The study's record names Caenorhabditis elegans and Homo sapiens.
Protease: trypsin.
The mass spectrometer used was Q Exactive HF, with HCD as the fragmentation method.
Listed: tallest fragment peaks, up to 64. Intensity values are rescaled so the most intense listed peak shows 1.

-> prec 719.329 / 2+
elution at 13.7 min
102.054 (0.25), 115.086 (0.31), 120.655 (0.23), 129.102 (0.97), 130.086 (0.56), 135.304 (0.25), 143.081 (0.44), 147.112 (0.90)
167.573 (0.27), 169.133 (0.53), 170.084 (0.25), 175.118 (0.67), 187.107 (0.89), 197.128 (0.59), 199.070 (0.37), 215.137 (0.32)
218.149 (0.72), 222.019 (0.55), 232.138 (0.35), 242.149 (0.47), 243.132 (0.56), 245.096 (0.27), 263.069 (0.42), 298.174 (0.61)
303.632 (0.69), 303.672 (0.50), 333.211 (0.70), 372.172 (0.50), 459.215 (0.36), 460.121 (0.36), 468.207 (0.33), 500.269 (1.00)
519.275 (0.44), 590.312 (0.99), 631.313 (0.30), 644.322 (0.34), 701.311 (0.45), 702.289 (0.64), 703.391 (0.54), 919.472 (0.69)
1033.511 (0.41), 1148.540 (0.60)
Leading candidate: AAM[+15.9949]DNSEIAGEK[+58.0055]K (75%)
Precursor neutral mass: 1436.643 Da
Explained peaks: 102.054 [imm E]; 115.086 [a2]; 129.102 [y1-H2O]; 130.086 [y1-NH3]; 143.081 [b2]; 147.112 [y1]; 242.149 [int IAG]; 333.211 [y2]; 519.275 [y4]; 590.312 [y5]; 703.391 [y6]; 919.472 [y8]; 1033.511 [y9]; 1148.540 [y10]